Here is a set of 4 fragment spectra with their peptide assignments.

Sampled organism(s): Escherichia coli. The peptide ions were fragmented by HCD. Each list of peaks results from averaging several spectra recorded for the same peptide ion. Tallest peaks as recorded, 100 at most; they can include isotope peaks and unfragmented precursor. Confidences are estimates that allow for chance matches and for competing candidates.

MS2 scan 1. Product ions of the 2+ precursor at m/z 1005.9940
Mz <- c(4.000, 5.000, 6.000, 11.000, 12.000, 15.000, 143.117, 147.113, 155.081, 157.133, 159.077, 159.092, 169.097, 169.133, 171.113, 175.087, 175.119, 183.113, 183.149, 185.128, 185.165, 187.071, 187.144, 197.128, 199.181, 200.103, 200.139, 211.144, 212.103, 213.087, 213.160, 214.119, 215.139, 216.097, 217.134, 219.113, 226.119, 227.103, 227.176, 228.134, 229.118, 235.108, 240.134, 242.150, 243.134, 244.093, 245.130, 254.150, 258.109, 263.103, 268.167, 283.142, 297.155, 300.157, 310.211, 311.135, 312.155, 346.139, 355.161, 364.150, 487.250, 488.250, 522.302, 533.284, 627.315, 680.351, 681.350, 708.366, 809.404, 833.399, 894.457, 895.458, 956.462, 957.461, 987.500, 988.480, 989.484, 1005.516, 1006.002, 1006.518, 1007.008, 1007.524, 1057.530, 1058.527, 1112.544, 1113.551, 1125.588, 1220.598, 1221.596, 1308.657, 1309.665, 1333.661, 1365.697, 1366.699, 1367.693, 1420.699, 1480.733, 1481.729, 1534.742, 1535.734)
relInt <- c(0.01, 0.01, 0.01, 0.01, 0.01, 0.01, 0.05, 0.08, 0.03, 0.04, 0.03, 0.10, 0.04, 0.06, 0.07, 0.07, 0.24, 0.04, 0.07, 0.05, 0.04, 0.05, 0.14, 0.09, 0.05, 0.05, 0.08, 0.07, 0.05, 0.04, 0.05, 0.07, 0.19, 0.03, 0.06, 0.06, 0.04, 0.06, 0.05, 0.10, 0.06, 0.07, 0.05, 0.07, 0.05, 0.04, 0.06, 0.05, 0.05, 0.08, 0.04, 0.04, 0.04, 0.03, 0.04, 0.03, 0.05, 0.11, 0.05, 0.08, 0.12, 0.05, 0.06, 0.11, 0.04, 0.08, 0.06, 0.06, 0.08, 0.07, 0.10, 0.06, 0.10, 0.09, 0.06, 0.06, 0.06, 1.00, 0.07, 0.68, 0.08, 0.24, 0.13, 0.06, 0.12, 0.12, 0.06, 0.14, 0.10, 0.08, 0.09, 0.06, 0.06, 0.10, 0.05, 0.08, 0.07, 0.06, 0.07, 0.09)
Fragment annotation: [(175.119, "y1"), (522.302, "y4"), (708.366, "y6"), (894.457, "y8"), (1057.530, "y9"), (1220.598, "y10"), (1333.661, "y11"), (1420.699, "y12"), (1534.742, "y13"), (263.103, "b2"), (364.150, "b3"), (346.139, "b3-H2O"), (235.108, "a2"), (1006.002, "precursor^2+"), (895.458, "y8 isotope"), (1058.527, "y9 isotope"), (1221.596, "y10 isotope"), (1535.734, "y13 isotope")]
Peptide candidates:
* DFTINSLYYSVADFTVR (very strong)

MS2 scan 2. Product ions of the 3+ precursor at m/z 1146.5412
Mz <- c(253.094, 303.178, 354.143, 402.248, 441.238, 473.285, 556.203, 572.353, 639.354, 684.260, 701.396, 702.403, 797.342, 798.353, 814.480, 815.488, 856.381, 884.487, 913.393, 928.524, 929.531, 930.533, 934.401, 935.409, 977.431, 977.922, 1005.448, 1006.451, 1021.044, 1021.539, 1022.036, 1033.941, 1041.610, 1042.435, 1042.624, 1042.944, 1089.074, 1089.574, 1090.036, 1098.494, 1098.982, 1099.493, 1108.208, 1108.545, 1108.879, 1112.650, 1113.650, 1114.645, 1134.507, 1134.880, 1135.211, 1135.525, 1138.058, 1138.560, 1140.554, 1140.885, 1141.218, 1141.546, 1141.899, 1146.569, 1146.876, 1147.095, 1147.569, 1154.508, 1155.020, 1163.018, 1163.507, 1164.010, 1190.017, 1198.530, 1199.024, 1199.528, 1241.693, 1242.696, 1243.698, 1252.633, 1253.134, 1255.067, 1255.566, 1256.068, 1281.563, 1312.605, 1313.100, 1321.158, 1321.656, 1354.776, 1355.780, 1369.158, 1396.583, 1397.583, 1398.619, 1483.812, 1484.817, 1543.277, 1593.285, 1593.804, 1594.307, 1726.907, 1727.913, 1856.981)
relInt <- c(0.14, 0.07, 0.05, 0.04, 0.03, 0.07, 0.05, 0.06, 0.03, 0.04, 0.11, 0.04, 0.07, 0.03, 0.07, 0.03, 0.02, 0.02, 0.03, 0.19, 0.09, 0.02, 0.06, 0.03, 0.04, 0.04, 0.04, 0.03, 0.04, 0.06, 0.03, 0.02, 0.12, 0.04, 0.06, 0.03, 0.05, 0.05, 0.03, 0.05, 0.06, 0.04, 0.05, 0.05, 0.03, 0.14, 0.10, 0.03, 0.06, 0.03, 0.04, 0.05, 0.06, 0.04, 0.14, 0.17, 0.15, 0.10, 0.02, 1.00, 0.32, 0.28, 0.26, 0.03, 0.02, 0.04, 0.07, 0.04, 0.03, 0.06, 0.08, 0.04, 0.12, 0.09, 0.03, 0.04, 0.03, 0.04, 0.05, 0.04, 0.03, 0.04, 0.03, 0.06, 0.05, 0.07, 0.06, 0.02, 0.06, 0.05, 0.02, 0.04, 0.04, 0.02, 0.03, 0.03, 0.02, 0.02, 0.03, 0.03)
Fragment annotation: [(303.178, "y3"), (402.248, "y4"), (473.285, "y5"), (572.353, "y6"), (701.396, "y7"), (814.480, "y8"), (928.524, "y9"), (1041.610, "y10"), (1112.650, "y11"), (1241.693, "y12"), (1354.776, "y13"), (1483.812, "y14"), (1856.981, "y17"), (1021.539, "y19^2+"), (1252.633, "y23^2+"), (1321.158, "y24^2+"), (1593.285, "y29^2+"), (1108.208, "y30^3+"), (253.094, "b2"), (354.143, "b3"), (556.203, "b5"), (684.260, "b6"), (797.342, "b7"), (934.401, "b8"), (1005.448, "b9"), (1134.507, "b10"), (1281.563, "b11"), (1396.583, "b12"), (913.393, "b16^2+"), (1042.435, "b18^2+"), (1098.982, "b19^2+"), (1163.507, "b20^2+"), (1312.605, "b23^2+"), (1369.158, "b24^2+"), (1033.941, "b18-NH3^2+"), (1154.508, "b20-H2O^2+"), (1190.017, "b21-H2O^2+"), (1140.554, "precursor-H2O^3+"), (702.403, "y7 isotope"), (798.353, "b7 isotope"), (815.488, "y8 isotope"), (929.531, "y9 isotope"), (930.533, "y9 2nd isotope"), (935.409, "b8 isotope"), (1006.451, "b9 isotope"), (1022.036, "y19^2+ isotope"), (1042.624, "y10 isotope"), (1042.944, "b18^2+ isotope"), (1099.493, "b19^2+ isotope"), (1108.545, "y30^3+ isotope"), (1108.879, "y30^3+ 2nd isotope"), (1113.650, "y11 isotope"), (1114.645, "y11 2nd isotope"), (1135.525, "b10 isotope"), (1140.885, "precursor-H2O^3+ isotope"), (1141.218, "precursor-H2O^3+ 2nd isotope"), (1141.546, "precursor-H2O^3+ 3rd isotope"), (1155.020, "b20-H2O^2+ isotope"), (1164.010, "b20^2+ isotope"), (1242.696, "y12 isotope"), (1243.698, "y12 2nd isotope"), (1253.134, "y23^2+ isotope"), (1313.100, "b23^2+ isotope"), (1321.656, "y24^2+ isotope"), (1355.780, "y13 isotope"), (1397.583, "b12 isotope"), (1484.817, "y14 isotope"), (1593.804, "y29^2+ isotope"), (1594.307, "y29^2+ 2nd isotope")]
Peptide candidates:
* DHTSDQLHAEFDGKEN(+0.98)EELEALNIEVAVAGR (very strong)

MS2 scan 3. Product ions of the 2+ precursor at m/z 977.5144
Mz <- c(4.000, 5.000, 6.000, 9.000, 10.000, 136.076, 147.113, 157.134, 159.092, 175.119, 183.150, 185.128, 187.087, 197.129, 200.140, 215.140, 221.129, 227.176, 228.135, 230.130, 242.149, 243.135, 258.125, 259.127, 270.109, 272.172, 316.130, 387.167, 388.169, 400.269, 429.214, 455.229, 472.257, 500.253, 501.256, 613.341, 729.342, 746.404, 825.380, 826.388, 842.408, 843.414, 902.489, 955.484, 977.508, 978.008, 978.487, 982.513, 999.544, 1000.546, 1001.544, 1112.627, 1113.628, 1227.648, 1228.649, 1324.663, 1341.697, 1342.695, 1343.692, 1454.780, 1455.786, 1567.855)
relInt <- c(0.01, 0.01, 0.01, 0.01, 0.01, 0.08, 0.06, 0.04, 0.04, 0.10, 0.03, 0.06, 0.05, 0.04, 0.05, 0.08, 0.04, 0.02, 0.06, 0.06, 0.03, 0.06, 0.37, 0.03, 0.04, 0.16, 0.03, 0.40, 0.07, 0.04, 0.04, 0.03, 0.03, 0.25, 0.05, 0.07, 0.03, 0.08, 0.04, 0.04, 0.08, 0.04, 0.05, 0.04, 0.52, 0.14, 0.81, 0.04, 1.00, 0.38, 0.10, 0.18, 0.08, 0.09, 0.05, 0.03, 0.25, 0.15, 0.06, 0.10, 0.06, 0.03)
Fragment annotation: [(175.119, "y1"), (272.172, "y2"), (400.269, "y3"), (746.404, "y6"), (902.489, "y8"), (999.544, "y9"), (1112.627, "y10"), (1227.648, "y11"), (1341.697, "y12"), (1454.780, "y13"), (1567.855, "y14"), (258.125, "b2"), (387.167, "b3"), (500.253, "b4"), (613.341, "b5"), (842.408, "b7"), (955.484, "b8"), (982.513, "y9-NH3"), (1324.663, "y12-NH3"), (825.380, "b7-NH3"), (230.130, "a2"), (472.257, "a4"), (977.508, "precursor^2+"), (200.140, "internal-IN-CO"), (215.140, "internal-EL-CO"), (227.176, "internal-LI"), (228.135, "internal-IN"), (243.135, "internal-EL"), (316.130, "internal-WE"), (429.214, "internal-WEL"), (159.092, "imm W"), (259.127, "b2 isotope"), (388.169, "b3 isotope"), (501.256, "b4 isotope"), (826.388, "b7-NH3 isotope"), (843.414, "b7 isotope"), (978.008, "precursor^2+ isotope"), (1000.546, "y9 isotope"), (1001.544, "y9 2nd isotope"), (1113.628, "y10 isotope"), (1228.649, "y11 isotope"), (1342.695, "y12 isotope"), (1343.692, "y12 2nd isotope"), (1455.786, "y13 isotope")]
Peptide candidates:
* AWELINDIPGVSC(+57.02)VKPR (very strong)

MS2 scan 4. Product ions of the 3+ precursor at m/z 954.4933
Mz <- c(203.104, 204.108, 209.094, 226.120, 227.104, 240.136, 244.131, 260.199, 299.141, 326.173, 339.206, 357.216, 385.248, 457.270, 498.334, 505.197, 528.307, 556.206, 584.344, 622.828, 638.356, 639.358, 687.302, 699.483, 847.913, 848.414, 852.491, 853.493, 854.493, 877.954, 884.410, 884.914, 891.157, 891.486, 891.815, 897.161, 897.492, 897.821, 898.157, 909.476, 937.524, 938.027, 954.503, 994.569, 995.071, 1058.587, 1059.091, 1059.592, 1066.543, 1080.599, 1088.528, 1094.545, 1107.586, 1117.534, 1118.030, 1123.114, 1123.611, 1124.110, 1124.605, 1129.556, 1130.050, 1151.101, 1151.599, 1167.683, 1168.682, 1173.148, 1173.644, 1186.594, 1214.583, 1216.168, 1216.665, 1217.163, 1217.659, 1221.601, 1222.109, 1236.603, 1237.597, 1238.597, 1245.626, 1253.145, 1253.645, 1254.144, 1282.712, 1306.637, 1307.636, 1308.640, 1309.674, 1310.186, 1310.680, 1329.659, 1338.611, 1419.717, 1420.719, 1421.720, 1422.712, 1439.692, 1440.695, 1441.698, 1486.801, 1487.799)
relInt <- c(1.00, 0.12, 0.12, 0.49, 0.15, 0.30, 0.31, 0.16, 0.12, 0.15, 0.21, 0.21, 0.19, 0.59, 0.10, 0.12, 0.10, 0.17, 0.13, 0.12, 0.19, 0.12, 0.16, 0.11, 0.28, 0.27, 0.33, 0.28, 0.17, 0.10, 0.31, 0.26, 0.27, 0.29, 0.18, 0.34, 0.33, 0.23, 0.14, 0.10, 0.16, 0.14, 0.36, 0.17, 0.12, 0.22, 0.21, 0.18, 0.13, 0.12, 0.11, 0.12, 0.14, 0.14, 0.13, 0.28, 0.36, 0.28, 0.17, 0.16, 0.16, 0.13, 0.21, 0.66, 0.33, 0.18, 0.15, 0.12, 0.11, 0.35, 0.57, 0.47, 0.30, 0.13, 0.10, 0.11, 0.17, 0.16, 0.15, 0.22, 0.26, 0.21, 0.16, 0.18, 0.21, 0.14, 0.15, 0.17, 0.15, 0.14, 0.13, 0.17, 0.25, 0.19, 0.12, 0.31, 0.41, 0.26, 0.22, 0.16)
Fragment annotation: [(260.199, "y2"), (699.483, "y7"), (1167.683, "y12"), (584.344, "y12^2+"), (1282.712, "y13"), (1486.801, "y15"), (877.954, "y17^2+"), (1151.101, "y22^2+"), (1253.145, "y24^2+"), (1309.674, "y25^2+"), (244.131, "b2"), (357.216, "b3"), (1107.586, "b10"), (622.828, "b11^2+"), (847.913, "b15^2+"), (1117.534, "b21^2+"), (498.334, "y5-NH3"), (226.120, "b2-H2O"), (227.104, "b2-NH3"), (339.206, "b3-H2O"), (1236.603, "b24-NH3^2+"), (954.503, "precursor^3+"), (848.414, "b15^2+ isotope"), (1118.030, "b21^2+ isotope"), (1151.599, "y22^2+ isotope"), (1168.682, "y12 isotope"), (1253.645, "y24^2+ isotope"), (1254.144, "y24^2+ 2nd isotope"), (1310.186, "y25^2+ isotope"), (1310.680, "y25^2+ 2nd isotope"), (1487.799, "y15 isotope")]
Peptide candidates:
* DKLGFGIYNVHMGFDPANADALAALLK (strong)